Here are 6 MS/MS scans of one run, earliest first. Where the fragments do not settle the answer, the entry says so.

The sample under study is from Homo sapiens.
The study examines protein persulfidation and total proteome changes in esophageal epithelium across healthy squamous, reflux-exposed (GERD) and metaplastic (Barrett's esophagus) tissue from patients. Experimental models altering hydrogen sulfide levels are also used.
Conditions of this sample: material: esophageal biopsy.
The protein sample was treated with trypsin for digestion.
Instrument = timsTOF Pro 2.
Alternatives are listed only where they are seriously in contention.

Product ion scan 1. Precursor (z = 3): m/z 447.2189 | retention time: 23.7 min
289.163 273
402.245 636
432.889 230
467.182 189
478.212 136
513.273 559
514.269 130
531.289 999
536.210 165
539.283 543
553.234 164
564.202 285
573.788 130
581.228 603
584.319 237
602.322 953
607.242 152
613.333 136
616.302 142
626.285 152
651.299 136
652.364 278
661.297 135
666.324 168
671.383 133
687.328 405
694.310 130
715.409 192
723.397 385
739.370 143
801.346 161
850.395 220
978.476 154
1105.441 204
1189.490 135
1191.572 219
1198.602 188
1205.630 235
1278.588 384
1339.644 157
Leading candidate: NTKQEIAEINR with an aluminium ion in place of three protons (+23.958 Da); the site is not settled (fairly high)
Fragment ions: 289.163 [y2], 402.245 [y3], 513.273 [y4-H2O], 531.289 [y4], 584.319 [y5-H2O], 602.322 [y5], 607.242 [b5-H2O], 715.409 [y6], 850.395 [y7-H2O]

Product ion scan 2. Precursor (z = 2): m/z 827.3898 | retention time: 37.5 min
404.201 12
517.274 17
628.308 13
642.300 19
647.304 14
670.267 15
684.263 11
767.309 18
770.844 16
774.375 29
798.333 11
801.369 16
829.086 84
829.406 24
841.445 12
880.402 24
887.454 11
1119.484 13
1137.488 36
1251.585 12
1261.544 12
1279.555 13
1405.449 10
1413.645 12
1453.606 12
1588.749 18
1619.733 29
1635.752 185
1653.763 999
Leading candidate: LQEKEDLQELNDR, carrying an aluminium ion in place of three protons (+23.958 Da) at an undetermined site (low)
Fragment ions: 517.274 [y4], 628.308 [y5-H2O], 767.309 [b6], 770.844 [y12++], 774.375 [y6], 880.402 [b7], 887.454 [y7], 1119.484 [b9-H2O], 1137.488 [b9], 1653.763 [parent]

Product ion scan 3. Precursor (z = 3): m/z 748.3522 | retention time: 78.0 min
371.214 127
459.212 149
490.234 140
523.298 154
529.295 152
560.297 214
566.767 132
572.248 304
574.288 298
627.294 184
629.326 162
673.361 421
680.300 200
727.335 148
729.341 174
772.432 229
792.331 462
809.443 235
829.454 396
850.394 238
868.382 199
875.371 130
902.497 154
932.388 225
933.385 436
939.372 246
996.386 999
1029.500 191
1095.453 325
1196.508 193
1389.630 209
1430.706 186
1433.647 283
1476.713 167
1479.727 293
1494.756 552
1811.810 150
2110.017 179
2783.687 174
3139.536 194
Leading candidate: VAAQGFVVGAM(+15.99)TVGMGYSM(+31.99)YR (very low) or VAAQGFVVGAM(+15.99)TVGM(+31.99)GYSMYR (very low)
These differ only in where the modification sits.
Fragment ions for the leading candidate: 574.288 [b6], 673.361 [b7], 772.432 [b8], 829.454 [b9], 939.372 [y7], 996.386 [y8], 1029.500 [b11-H2O], 1095.453 [y9], 1196.508 [y10]

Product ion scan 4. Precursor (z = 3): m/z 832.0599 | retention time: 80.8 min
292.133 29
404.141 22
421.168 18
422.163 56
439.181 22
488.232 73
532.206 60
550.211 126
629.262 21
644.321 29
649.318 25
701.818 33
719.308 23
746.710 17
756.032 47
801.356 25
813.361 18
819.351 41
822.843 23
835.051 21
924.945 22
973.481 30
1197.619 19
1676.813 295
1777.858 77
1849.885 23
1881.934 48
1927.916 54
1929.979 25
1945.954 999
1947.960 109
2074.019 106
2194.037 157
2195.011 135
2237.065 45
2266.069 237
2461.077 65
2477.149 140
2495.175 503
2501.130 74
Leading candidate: unknown

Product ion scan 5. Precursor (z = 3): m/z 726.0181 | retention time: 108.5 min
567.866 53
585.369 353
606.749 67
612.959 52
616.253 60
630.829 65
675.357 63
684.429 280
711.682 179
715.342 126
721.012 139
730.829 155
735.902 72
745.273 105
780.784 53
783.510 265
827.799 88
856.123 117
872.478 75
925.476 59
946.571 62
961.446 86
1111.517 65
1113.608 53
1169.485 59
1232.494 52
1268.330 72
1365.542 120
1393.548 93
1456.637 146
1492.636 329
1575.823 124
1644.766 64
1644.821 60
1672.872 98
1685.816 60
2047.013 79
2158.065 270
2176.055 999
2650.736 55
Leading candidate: LSYQNDPPFGSYVVPITVR with an aluminium ion in place of three protons (+23.958 Da); the site is not settled (low)
Fragment ions: 585.369 [y5], 684.429 [y6], 745.273 [b6], 783.510 [y7], 946.571 [y8], 1393.548 [b12], 1492.636 [b13], 2176.055 [parent]

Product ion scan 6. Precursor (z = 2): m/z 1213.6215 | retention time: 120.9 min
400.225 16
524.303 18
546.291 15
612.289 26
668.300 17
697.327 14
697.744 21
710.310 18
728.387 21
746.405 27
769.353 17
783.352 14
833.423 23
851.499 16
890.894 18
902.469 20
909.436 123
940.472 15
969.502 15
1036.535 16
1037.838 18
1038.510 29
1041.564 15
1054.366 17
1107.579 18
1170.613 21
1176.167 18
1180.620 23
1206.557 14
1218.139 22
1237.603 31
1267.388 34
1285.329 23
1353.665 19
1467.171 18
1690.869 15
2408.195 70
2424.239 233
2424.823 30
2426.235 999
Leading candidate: LLDFGSLSNLQVTQPTVGM(+15.99)NFK at M+1 (very low) or LLDFGSLSNLQVTQ(+0.98)PTVGM(+15.99)NFK (very low) or LLDFGSLSNLQVTQPTVGM(+15.99)N(+0.98)FK (very low)
Fragment ions for the leading candidate: 546.291 [b5], 612.289 [y5], 728.387 [b7-H2O], 746.405 [b7], 833.423 [b8], 909.436 [y8], 940.472 [y17++], 1170.613 [b11-H2O], 1237.603 [y11]